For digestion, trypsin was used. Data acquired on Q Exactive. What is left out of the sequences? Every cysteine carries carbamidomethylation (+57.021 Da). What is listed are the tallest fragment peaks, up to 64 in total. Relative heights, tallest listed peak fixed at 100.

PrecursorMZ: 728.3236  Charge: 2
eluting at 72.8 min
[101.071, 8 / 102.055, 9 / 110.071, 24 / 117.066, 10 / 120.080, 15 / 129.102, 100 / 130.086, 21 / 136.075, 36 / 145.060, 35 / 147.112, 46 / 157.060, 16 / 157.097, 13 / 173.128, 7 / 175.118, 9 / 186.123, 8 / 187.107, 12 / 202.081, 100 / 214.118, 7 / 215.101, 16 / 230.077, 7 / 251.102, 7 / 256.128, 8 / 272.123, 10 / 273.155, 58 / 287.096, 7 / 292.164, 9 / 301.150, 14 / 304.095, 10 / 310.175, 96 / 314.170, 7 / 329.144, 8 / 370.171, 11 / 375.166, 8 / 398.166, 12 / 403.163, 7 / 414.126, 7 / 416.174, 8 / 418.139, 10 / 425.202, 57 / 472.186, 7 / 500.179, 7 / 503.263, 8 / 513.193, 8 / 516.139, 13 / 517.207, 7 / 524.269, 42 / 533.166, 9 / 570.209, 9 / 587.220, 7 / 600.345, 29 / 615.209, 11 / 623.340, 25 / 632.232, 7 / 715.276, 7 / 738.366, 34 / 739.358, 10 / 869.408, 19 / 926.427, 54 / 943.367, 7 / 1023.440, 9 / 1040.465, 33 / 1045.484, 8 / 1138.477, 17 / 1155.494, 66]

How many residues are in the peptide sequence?
The peptide has 14 residues.

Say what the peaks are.
147.112 y1 +K, 310.175 y2 +Y, 425.202 y3 +D, 524.269 y4 +V, 623.340 y5 +V, 738.366 y6 +D, 869.408 y7 +M, 926.427 y8 +G, 1040.465 y9 +N, 1155.494 y10 +D, 145.060 b2 +SG, 202.081 b3 +G, 301.150 b4 +V, 416.174 b5 +D, 129.102 y1-H2O, 130.086 y1-NH3, 292.164 y2-H2O, 1023.440 y9-NH3, 1138.477 y10-NH3, 398.166 b5-H2O, 513.193 b6-NH3, 570.209 b7-NH3, 117.066 a2, 273.155 a4, 157.097 internal GV, 187.107 internal VD-CO, 214.118 internal GGV, 215.101 internal VD, 230.077 internal DN, 272.123 internal GVD, 287.096 internal DNG, 304.095 internal GMD, 314.170 internal DVV, 329.144 internal VDN, 403.163 internal GMDV, 418.139 internal DNGM, 136.075 imm. Y

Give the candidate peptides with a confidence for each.
SGGVDNGMDVVDYK
Match confidence: 0.99

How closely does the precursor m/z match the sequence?
Against the calculated m/z of 728.3247, the error is -1.4 ppm.

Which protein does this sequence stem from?
SLC3A1 (MEDL_48134, A0A8S3TWK2), residues 175 to 188 (shared; other genes: 1).

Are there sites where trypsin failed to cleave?
No missed cleavages.